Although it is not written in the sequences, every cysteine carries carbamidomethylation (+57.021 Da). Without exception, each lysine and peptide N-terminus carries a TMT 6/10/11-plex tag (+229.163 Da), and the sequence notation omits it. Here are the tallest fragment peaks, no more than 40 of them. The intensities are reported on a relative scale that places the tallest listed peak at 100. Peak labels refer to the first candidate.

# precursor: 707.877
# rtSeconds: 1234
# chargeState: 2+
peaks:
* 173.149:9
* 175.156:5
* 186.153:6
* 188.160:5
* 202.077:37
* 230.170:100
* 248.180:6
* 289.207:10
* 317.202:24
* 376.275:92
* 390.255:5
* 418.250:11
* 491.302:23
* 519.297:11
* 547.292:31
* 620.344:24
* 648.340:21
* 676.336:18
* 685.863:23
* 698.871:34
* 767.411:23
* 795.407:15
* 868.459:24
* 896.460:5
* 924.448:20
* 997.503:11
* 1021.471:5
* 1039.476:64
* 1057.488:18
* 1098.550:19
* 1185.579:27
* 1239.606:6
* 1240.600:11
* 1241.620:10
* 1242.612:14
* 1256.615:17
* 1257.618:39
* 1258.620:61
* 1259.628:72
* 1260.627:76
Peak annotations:
intact tag: 230.170
a1: 289.207
b1: 317.202
y1: 376.275
a2: 390.255
b2: 418.250
y2: 491.302
a3: 519.297
b3: 547.292
y3: 620.344
b4: 648.340
precursor-H2O^2+: 698.871
y4: 767.411
b5: 795.407
y5: 868.459
a6: 896.460
b6: 924.448
y6: 997.503
b7-H2O: 1021.471
b7: 1039.476
y7: 1098.550
Candidate sequences:
- STETFEDK - 0.99
Mods: only the fixed ones
Chemical formula: C56[13C]8H101N11[15N]2O22
Calculated monoisotopic mass: 1413.7393 Da
Explained intensity: 55%
Backbone bonds with an ion: 7 of 7
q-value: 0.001
Precursor neutral mass: 1413.739 Da

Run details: Biological source: Chryseobacterium sp. P567. The sample: strain: WX1; material: cells; time: 24 h; medium: doxycycline degradation medium. The peptides come from proteins digested with trypsin. Fragmentation: HCD; instrument: Orbitrap Exploris 480.